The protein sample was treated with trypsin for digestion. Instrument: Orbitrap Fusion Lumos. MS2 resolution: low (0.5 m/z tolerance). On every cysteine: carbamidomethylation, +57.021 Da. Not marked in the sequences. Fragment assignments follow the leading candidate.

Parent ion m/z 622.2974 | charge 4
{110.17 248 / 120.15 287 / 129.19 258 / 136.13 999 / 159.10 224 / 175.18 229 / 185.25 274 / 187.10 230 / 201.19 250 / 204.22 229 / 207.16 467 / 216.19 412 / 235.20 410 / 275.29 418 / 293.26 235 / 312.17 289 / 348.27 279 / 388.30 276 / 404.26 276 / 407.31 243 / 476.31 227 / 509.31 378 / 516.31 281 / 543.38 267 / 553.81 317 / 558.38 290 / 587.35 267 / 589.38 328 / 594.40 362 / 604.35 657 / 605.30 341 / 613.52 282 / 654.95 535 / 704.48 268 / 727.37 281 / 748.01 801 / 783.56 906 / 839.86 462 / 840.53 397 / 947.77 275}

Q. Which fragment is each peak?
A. 175.18: y1, 404.26: y3, 727.37: y6, 840.53: y7, 553.81: y9²⁺, 654.95: y11²⁺, 704.48: y12²⁺, 748.01: y13²⁺, 783.56: y14²⁺, 839.86: y15²⁺, 947.77: y17²⁺, 235.20: b2, 207.16: a2, 110.17: immonium H, 136.13: immonium Y

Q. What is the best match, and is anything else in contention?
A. YADNESQLASVMAHEISHVTQR - 99%

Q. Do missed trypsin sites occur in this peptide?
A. No site was missed.

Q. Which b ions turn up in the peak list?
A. b2.